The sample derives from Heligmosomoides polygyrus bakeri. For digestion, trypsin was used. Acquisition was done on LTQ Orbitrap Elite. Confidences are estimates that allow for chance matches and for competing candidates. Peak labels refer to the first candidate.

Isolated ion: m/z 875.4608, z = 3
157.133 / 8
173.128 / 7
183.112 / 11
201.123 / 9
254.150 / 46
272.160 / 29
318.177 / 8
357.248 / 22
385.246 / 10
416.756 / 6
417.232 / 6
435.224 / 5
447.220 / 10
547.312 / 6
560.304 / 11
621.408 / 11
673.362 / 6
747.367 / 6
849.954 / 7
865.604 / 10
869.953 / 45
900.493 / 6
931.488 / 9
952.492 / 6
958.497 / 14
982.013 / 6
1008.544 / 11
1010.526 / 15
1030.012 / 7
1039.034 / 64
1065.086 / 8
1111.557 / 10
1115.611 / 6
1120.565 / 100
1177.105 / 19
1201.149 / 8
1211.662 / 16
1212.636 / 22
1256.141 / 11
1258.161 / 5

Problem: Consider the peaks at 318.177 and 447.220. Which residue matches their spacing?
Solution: A residue mass of 129.043, that of glutamate (E), matches the observed gap of 129.043.

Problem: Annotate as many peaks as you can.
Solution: a2 173.128 | b2-18 183.112 | b2 201.123 | b3-18 254.150 | b3 272.160 | y3 318.177 | a4 357.248 | b4 385.246 | internal-SAIY 435.224 | y4 447.220 | y5 560.304 | b14-17^2 747.367 | y15^2 849.954 | y16^2 931.488 | y17^2 982.013 | y18^2 1010.526 | y19^2 1039.034 | y20-18^2 1111.557 | y20^2 1120.565 | y21^2 1177.105 | y11 1211.662 | y22^2 1212.636 | y23^2 1256.141

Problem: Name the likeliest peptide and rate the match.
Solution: LSAIYGGTYMLDKPVDNLIIENGK - 99%

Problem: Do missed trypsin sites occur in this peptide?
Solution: Missed sites: 0.

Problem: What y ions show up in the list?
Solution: y3, y4, y5, y11, y15, y16, y17, y18, y19, y20, y21, y22 and y23.

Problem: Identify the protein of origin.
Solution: Rab GDP dissociation inhibitor (HPBE_LOCUS9202, A0A183FNT2), residues 241 to 264.

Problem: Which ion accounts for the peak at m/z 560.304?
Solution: Ion: y5. m/z: 560.304. Corresponds to the last 5 residues (IENGK), charge 1+.